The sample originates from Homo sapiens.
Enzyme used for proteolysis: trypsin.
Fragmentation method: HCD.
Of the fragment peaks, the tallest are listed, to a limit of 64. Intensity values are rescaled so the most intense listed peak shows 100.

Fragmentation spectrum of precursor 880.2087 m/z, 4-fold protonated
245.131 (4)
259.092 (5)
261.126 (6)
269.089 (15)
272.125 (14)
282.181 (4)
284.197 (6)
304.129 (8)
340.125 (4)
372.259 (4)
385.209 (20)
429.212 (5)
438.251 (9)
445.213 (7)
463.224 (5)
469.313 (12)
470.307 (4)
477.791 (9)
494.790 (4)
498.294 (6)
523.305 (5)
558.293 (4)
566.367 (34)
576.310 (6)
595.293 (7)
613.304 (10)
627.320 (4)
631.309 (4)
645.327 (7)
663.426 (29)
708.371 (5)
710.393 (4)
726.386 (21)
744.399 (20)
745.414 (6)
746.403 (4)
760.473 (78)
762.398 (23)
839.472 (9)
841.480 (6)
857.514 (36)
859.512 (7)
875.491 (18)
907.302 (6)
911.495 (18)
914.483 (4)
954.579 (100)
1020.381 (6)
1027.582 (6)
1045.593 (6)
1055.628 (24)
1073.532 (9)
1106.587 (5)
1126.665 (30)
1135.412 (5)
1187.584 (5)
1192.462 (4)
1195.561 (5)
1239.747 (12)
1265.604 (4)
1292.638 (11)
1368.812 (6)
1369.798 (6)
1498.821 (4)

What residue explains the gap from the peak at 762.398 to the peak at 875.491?
Between the peaks lies a gap of 113.093, matching leucine or isoleucine (L/I), for which the residue mass is 113.084.

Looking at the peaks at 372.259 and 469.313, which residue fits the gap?
The step is 97.054; proline (P) has residue mass 97.053 and matches it.

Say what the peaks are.
372.259 y3, 469.313 y4, 566.367 y5, 663.426 y6, 760.473 y7, 857.514 y8, 954.579 y9, 477.791 y9++, 1055.628 y10, 1126.665 y11, 1239.747 y12, 1368.812 y13, 1073.532 y20++, 1187.584 y22++, 1265.604 y24++, 261.126 b2, 463.224 b4, 576.310 b5, 762.398 b7, 875.491 b8, 1045.593 b10, 445.213 b4-H2O, 558.293 b5-H2O, 645.327 b6-H2O, 744.399 b7-H2O, 1027.582 b10-H2O, 1498.821 b15-H2O, 259.092 int(EE), 272.125 int(GVD), 284.197 int(LLG), 385.209 int(LGVD)

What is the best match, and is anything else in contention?
IM[+15.9949]TTLSVLLGVDLGSMDEEEEIATPPPPPPPKK, confident, 99%

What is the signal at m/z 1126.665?
The peak at m/z 1126.665 is assigned to y11, which represents the last 11 residues (ATPPPPPPPKK), charge 1+.

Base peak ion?
Ion y9 is the peak at m/z 954.579: the last 9 residues (PPPPPPPKK), charge 1+.

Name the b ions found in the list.
b2, b4, b5, b7, b8 and b10.

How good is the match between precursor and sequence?
Taking 880.2069 as the calculated m/z, the error equals +2.1 ppm.